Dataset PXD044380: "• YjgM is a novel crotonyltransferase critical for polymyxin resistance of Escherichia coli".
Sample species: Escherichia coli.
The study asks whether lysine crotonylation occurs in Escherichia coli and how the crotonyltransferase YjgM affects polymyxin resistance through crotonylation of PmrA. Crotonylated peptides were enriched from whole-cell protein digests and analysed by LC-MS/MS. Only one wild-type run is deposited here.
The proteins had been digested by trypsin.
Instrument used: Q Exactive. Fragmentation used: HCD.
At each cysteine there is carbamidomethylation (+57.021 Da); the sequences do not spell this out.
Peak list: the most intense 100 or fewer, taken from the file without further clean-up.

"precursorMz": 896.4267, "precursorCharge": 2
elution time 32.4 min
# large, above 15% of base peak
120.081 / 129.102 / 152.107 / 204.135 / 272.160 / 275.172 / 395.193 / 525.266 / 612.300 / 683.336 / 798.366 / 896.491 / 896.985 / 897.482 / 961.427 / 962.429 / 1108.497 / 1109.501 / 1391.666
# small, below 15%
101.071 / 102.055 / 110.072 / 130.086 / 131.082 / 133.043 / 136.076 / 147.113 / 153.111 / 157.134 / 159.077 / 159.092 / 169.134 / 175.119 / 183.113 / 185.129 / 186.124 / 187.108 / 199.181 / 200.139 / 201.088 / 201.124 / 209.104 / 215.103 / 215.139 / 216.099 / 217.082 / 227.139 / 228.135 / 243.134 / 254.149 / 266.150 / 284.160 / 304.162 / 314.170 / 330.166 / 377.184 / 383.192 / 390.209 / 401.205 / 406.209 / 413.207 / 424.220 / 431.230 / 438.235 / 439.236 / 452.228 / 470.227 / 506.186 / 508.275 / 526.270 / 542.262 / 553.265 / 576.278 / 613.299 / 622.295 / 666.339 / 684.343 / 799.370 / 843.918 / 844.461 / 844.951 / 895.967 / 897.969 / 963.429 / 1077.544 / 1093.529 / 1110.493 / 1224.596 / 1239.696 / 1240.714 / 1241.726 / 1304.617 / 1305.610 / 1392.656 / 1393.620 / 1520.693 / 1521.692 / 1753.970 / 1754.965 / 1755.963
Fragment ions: 147.11 is y1, 204.14 is y2, 275.17 is y3, 438.24 is y4, 525.27 is y5, 612.30 is y6, 683.34 is y7, 798.37 is y8, 961.43 is y9, 1108.50 is y10, 1304.62 is y11, 1520.69 is y13, 159.08 is b2, 272.16 is b3, 401.21 is b4, 129.10 is y1-H2O, 130.09 is y1-NH3, 186.12 is y2-H2O, 187.11 is y2-NH3, 254.15 is b3-H2O, 383.19 is b4-H2O, 470.23 is b5-H2O, 131.08 is a2, 157.13 is internal-AI-CO, 185.13 is internal-AI, 215.14 is internal-IE-CO, 217.08 is internal-ES, 243.13 is internal-IE, 266.15 is internal-SK(cr)-H2O, 284.16 is internal-SK(cr), 314.17 is internal-AIE, 330.17 is internal-IES, 431.23 is internal-SK(cr)F, 102.06 is Imm-E, 120.08 is Imm-F, 136.08 is Imm-Y, 439.24 is y4 isotope, 526.27 is y5 isotope, 613.30 is y6 isotope, 684.34 is y7 isotope, 799.37 is y8 isotope, 962.43 is y9 isotope, 963.43 is y9 2nd isotope, 1109.50 is y10 isotope, 1305.61 is y11 isotope, 1521.69 is y13 isotope
Peptide: SAIESK(cr)FYDASSYAGK
Confidence: 99%
Modifications: crotonylation on K6
Monoisotopic mass: 1790.8363 Da
Bonds covered: 14 of 15
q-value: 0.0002
Protein: Tol-Pal system protein TolA (tolA, P19934)
Protein positions: 346-361
Measured neutral mass: 1790.839 Da
Order taken from the database: S1-A2